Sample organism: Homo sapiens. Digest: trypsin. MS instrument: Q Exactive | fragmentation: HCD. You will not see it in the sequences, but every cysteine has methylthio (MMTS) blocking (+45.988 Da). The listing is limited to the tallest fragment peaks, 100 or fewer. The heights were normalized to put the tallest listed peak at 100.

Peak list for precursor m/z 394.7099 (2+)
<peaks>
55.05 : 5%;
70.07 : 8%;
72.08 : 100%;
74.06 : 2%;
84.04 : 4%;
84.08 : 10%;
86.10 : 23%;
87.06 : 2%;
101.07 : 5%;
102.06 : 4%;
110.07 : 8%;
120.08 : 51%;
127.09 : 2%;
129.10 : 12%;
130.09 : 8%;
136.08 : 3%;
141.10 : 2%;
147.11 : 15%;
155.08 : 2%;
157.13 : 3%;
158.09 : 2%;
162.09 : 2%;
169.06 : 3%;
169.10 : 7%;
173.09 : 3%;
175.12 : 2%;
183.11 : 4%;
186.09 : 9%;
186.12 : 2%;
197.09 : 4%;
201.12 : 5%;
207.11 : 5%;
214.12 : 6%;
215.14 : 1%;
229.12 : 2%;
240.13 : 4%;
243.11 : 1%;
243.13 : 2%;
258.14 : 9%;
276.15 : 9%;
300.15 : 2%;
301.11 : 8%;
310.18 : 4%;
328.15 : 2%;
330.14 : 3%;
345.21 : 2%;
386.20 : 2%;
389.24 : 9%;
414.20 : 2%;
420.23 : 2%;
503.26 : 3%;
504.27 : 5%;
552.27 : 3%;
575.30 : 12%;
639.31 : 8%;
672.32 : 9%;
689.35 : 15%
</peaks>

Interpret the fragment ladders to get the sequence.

From precursor m/z 394.7099 and charge 2+, the neutral mass comes to 787.405 Da.

y fragments, read from the C-terminus, starting with one water and one proton (19.018):
y1 147.11: +128.09 = K
y2 276.15: +129.04 = E
y3 389.24: +113.09 = L/I
y4 504.27: +115.03 = D
y5 575.30: +71.03 = A
y6 689.35: +114.05 = N
From the last y ion up to MH+: 99.06 = V

So the match is VNADIEK, and its mass works out to 787.408 Da. The steps do not tell L from I, so the letters chosen there are not shown by the ladders.

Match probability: 99%
Fragment matches: 72.08 is Imm-V, 84.04 is Imm-E-H2O, 84.08 is Imm-K-NH3, 86.10 is Imm-L/I, 87.06 is Imm-N, 102.06 is Imm-E, 129.10 is y1-H2O, 130.09 is y1-NH3, 147.11 is y1, 158.09 is internal NA-CO, 186.09 is internal NA, 186.12 is a2, 197.09 is b2-NH3, 201.12 is internal DI-CO, 214.12 is b2, 215.14 is internal IE-CO, 229.12 is internal DI, 243.13 is internal IE, 258.14 is y2-H2O, 276.15 is y2, 300.15 is internal ADI, 301.11 is internal NAD, 389.24 is y3, 414.20 is internal NADI, 504.27 is y4, 575.30 is y5, 672.32 is y6-NH3, 689.35 is y6